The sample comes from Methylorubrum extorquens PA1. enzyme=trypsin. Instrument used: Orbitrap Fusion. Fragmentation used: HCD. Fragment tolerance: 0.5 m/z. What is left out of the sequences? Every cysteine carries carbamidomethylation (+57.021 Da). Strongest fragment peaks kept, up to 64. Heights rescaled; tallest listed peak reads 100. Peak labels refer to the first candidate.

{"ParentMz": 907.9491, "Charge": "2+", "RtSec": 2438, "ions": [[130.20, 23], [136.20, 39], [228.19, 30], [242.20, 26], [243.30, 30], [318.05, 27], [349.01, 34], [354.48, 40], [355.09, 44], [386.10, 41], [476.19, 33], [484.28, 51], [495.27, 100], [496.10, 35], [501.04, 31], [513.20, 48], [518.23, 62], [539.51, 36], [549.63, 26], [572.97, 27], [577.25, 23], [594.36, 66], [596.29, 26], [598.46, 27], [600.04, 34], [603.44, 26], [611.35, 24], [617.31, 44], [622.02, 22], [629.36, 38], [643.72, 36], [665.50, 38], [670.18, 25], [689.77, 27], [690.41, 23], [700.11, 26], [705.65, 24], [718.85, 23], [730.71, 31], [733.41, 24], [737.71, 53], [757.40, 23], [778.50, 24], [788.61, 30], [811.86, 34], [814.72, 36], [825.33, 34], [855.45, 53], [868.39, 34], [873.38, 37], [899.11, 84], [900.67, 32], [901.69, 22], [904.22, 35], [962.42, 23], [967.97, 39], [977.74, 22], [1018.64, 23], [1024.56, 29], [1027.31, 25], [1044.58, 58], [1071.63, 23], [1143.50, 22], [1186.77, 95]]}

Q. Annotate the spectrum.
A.
- y4, 518.23
- y5, 617.31
- y9, 1044.58
- y11, 1186.77
- y12 2+, 643.72
- b2, 243.30
- b6, 629.36
- y1-NH3, 130.20
- b3-NH3, 355.09
- b5-NH3, 513.20
- b6-H2O, 611.35
- precursor-H2O 2+, 899.11

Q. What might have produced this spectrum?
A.
* QNEGTVAADQALVDQQK, 99%

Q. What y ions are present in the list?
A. y4, y5, y9, y11 and y12.

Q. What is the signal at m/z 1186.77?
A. Assignment for m/z 1186.77: y11, i.e. the last 11 residues (AADQALVDQQK), charge 1+.

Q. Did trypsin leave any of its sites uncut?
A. No missed cleavages.